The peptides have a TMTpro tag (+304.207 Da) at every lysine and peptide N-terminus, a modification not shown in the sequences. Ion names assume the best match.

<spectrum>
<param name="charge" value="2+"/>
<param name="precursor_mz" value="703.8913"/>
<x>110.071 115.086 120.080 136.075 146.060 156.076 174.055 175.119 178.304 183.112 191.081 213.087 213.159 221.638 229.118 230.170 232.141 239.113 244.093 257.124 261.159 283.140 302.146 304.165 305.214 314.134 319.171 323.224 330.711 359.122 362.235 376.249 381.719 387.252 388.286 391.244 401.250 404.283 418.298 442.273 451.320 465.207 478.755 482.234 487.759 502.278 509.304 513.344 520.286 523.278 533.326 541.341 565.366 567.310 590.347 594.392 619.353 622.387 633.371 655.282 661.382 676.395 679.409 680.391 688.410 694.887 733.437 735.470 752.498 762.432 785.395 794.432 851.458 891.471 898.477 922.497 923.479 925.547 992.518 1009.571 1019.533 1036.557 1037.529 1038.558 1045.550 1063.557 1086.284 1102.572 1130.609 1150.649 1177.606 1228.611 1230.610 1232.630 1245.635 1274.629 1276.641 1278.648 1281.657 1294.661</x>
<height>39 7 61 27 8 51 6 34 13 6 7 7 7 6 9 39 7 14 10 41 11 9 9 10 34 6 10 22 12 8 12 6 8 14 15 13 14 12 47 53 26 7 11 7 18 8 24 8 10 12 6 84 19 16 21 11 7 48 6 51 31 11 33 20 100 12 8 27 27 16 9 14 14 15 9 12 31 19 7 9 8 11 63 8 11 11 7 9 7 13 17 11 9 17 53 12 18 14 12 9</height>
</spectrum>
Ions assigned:
175.119 → y1 +R
232.141 → y2 +G
319.171 → y3 +S
482.234 → y4 +Y
785.395 → y6 +LW[+3.9949]
898.477 → y7 +L
1045.550 → y8 +F
523.278 → y8(2+)
362.235 → b1 +G
509.304 → b2 +F
622.387 → b3 +L
735.470 → b4 +L
925.547 → b5 +W[+3.9949]
302.146 → y3-17
465.207 → y4-17
655.282 → y5-17
594.392 → a3
694.887 → precursor-18(2+)
120.080 → imm(F)
136.075 → imm(Y)
305.214 → intact tag
Possible peptides:
* GFLLW[+3.9949]YSGR (confidence 0.90)
Modified residues: oxidation to kynurenine on W5 | Chemical formula: C61[13C]7H100N14[15N]2O16 | Matched intensity: 24% | Backbone bonds with an ion: 8 of 8 | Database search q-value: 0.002 | Protein match: Procollagen C-endopeptidase enhancer 1 (Pcolce, Q61398)

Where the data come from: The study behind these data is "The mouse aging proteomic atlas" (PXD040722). In terms of species, the sample is from Mus musculus. Conditions of this sample: strain: C57BL/6J; genotype: wild type; mixed in run: ages 6, 15, 24 and 30 months. The proteins were cleaved with trypsin. What were the spectra measured on? Orbitrap Fusion Lumos.